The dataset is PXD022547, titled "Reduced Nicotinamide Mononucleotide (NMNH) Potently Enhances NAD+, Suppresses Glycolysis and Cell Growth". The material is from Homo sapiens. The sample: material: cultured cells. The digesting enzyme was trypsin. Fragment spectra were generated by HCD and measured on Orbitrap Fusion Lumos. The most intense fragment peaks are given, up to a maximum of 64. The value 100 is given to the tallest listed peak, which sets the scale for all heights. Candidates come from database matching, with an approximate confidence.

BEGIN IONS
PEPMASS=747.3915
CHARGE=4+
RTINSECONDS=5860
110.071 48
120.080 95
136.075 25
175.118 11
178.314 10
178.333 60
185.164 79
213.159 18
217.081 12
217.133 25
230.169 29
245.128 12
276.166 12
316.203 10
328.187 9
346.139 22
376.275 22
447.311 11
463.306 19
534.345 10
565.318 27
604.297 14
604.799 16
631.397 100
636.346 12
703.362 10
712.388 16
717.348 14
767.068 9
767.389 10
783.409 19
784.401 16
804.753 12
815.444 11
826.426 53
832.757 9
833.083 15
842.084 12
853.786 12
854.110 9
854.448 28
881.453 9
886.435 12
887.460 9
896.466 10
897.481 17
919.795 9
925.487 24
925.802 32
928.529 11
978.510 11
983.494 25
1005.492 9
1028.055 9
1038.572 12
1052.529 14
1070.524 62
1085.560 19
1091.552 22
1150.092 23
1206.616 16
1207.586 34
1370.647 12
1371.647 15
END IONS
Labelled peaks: y1 +R = 175.118, y5 = 636.346, y6 +F = 783.409, y7 +A = 854.448, y8 +E = 983.494, y9 +S = 1070.524, y10 +H = 1207.586, y10^2 = 604.297, y11 +Y = 1370.647, b2 +LV = 213.159, b3 +D = 328.187, b18^3 = 784.401, a2 = 185.164, immonium H = 110.071, immonium F = 120.080, immonium Y = 136.075, cleaved tag = 230.169, y10^2 M+1 = 604.799, y11 M+1 = 1371.647
Proposed peptides:
  LVDTFLEDVK(tmt)NLYHSEAFSINFR [0.90]
Modifications: a TMT 6/10/11-plex tag on K10; Monoisotopic mass: 2985.5439 Da; Mass error: -2.3 ppm; Share of listed intensity explained: 41%; Backbone bonds with an ion: 10 of 22; From protein: Alpha-1-antiproteinase (SERPINA1, P34955); Species: Bos taurus